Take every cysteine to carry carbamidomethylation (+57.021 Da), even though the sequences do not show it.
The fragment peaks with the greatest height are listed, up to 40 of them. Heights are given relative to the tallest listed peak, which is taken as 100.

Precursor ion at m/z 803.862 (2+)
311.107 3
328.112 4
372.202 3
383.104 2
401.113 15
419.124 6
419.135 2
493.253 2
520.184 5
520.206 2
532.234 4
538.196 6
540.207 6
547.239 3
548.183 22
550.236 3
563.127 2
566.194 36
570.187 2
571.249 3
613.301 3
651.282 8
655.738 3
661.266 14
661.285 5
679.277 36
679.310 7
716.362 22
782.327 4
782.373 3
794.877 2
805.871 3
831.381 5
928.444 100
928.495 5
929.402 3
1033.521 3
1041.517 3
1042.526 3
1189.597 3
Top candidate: ECEFIPDPQQSEK
Match confidence: 0.90
Other contenders: none
Mods: only the fixed ones
Chemical formula: C68H103N17O26S
Matched intensity: 76%
Bonds covered: 5 of 12
Precursor neutral mass: 1605.709 Da
Residues the ladder does not order: E1-E3, P8-K13
Ion assignments: 716.362 y6 | 831.381 y7 | 928.444 y8 | 1041.517 y9 | 419.124 b3 | 566.194 b4 | 679.277 b5 | 401.113 b3-H2O | 548.183 b4-H2O | 661.266 b5-H2O | 538.196 a4 | 651.282 a5 | 550.236 internal-CEFI | 1042.526 y9+i

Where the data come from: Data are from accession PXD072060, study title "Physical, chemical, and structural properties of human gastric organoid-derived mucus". The study covers Homo sapiens and Sus scrofa domesticus. Protease for the digest: trypsin. Acquisition instrument: Bruker Daltonics timsTOF series.